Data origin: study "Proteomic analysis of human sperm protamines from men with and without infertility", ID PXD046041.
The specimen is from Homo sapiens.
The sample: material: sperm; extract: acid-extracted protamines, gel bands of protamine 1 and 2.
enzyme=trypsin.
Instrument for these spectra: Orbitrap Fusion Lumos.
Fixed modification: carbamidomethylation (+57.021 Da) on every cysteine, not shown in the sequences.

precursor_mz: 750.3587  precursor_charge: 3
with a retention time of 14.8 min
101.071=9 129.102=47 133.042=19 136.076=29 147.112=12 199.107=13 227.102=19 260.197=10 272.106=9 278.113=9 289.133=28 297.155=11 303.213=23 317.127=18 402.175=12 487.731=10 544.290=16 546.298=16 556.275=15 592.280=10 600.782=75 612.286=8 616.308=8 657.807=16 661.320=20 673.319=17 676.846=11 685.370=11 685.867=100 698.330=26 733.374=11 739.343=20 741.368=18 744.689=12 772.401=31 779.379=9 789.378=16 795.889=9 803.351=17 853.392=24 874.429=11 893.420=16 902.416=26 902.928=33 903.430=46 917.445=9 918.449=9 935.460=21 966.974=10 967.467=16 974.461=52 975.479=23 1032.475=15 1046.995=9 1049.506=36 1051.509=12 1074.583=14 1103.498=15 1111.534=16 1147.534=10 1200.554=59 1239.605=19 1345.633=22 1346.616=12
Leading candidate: GVCKVDLYNPEGQQDQDRK (firm, 99%)
Bonds covered: 16 of 18; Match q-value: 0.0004; Species: Homo sapiens; Measured neutral mass: 2248.054 Da
Labelled peaks:
101.071=9(imm. Q) 129.102=47(a2) 133.042=19(imm. C(cam)) 136.076=29(imm. Y) 147.112=12(y1) 199.107=13(PE-CO internal) 227.102=19(PE internal) 260.197=10(none) 272.106=9(none) 278.113=9(YN internal) 289.133=28(a3) 297.155=11(none) 303.213=23(y2) 317.127=18(b3) 402.175=12(none) 487.731=10(y8(2+)) 544.290=16(b5) 546.298=16(y4) 556.275=15(none) 592.280=10(y10-NH3(2+)) 600.782=75(y10(2+)) 612.286=8(none) 616.308=8(none) 657.807=16(y11(2+)) 661.320=20(y5) 673.319=17(none) 676.846=11(none) 685.370=11(none) 685.867=100(none) 698.330=26(y17(3+)) 733.374=11(none) 739.343=20(y12(2+)) 741.368=18(none) 744.689=12(prec-NH3(3+)) 772.401=31(b7) 779.379=9(none) 789.378=16(y6) 795.889=9(y13(2+)) 803.351=17(none) 853.392=24(y14(2+)) 874.429=11(none) 893.420=16(none) 902.416=26(none) 902.928=33(y15(2+)) 903.430=46(y15(2+) iso1) 917.445=9(y7) 918.449=9(b8-NH3) 935.460=21(b8) 966.974=10(y16(2+)) 967.467=16(y16(2+) iso1) 974.461=52(y8) 975.479=23(none) 1032.475=15(b9-NH3) 1046.995=9(y17(2+)) 1049.506=36(b9) 1051.509=12(none) 1074.583=14(none) 1103.498=15(y9) 1111.534=16(none) 1147.534=10(none) 1200.554=59(y10) 1239.605=19(none) 1345.633=22(none) 1346.616=12(none)